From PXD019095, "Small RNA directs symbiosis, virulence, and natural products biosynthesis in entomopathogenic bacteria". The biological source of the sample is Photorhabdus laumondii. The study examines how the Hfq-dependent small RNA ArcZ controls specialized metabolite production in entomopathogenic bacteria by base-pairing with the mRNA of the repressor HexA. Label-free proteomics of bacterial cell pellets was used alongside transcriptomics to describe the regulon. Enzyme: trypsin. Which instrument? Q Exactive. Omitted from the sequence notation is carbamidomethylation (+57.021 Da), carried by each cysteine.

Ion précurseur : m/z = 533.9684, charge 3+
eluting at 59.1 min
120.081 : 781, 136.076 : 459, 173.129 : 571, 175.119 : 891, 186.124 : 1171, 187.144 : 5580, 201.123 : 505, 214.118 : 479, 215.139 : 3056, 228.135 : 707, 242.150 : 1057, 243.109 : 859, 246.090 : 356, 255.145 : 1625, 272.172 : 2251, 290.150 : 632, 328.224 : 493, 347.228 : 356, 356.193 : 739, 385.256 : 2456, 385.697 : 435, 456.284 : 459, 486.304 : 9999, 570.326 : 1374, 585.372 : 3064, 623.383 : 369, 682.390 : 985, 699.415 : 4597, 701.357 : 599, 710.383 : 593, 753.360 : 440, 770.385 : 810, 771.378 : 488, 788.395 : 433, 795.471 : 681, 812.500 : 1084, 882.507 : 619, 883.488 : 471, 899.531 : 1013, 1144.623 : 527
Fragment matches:
173.129 → SL-CO internal
175.119 → y1+
186.124 → NV-CO internal
187.144 → a2+
201.123 → SL internal
214.118 → NV internal
215.139 → b2+
228.135 → LN internal
242.150 → IQ internal
243.109 → QN internal
246.090 → NM internal
255.145 → y2-NH3+
272.172 → y2+
328.224 → b3+
356.193 → IQN internal
385.256 → y3+
456.284 → b4+
486.304 → y4+
570.326 → b5+
585.372 → y5+
682.390 → y6-NH3+
699.415 → y6+
770.385 → b7-H2O+
771.378 → b7-NH3+
788.395 → b7+
795.471 → y7-NH3+
812.500 → y7+
882.507 → y8-NH3+
899.531 → y8+
1144.623 → y10+
Proposed sequence: TLIQNMSLNVTLPR, high
Mods: none; Molecular formula: C69H122N20O21S; Precursor error: +1.2 ppm; Share of listed intensity explained: 91%; Measured neutral mass: 1598.883 Da; Stretches of unproven order: T1-L2